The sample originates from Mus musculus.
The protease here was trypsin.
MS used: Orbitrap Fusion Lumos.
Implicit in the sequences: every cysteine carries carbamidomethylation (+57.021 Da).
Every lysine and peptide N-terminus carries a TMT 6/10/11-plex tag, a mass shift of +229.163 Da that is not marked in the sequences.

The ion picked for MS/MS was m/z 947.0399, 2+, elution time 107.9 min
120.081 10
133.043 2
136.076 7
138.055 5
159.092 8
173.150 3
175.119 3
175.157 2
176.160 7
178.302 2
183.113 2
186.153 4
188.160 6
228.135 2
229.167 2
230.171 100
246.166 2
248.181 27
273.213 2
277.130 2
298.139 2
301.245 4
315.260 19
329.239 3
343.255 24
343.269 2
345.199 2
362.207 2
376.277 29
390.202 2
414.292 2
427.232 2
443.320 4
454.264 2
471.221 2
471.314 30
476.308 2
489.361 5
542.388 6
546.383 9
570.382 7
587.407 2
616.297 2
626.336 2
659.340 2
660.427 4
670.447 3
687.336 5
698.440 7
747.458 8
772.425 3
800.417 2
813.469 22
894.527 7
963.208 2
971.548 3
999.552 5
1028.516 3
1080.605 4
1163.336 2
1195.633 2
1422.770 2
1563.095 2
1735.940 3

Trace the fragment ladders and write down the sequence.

Neutral precursor mass: 1892.065 Da, from m/z 947.0399 at charge 2+.

We read the y series from the C-terminus, starting from water plus a proton (19.018):
y1 376.277: +357.259 = K(+229.16)
y2 489.361: +113.084 = L/I
y3 546.383: +57.022 = G
y4 660.427: +114.044 = N
y5 747.458: +87.031 = S
y6 894.527: +147.069 = F
y7 1080.605: +186.078 = W
y8 1195.633: +115.028 = D
y10 1422.770: +227.137 = a mass that would fit A + R, or L/I + N, or Q + V
Subtracting the last y ion from MH+: 470.30 = a mass that would fit L/I + Q, after taking off the terminal +229.16

Beginning at a proton (1.007), read the b ions from the N-terminus:
b1 343.255: +342.248 = L/I with the terminal +229.16
b2 471.314: +128.059 = Q
b3 570.382: +99.068 = V
b4 698.440: +128.058 = Q
b5 813.469: +115.029 = D
b6 999.552: +186.083 = W

The peptide in the match is IQVQDWFSNGIK, at 1892.056 Da by calculation. The steps do not tell L from I, so the letters chosen there are not shown by the ladders.

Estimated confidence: 99%
Assigned peaks: 120.08 = immonium F | 159.09 = immonium W | 228.14 = internal QV | 230.17 = tag ion | 315.26 = a1 | 343.26 = b1 | 376.28 = y1 | 443.32 = a2 | 471.22 = internal QVQD | 471.31 = b2 | 489.36 = y2 | 542.39 = a3 | 546.38 = y3 | 570.38 = b3 | 660.43 = y4 | 670.45 = a4 | 698.44 = b4 | 747.46 = y5 | 813.47 = b5 | 894.53 = y6 | 971.55 = a6 | 999.55 = b6 | 1080.61 = y7 | 1195.63 = y8 | 1422.77 = y10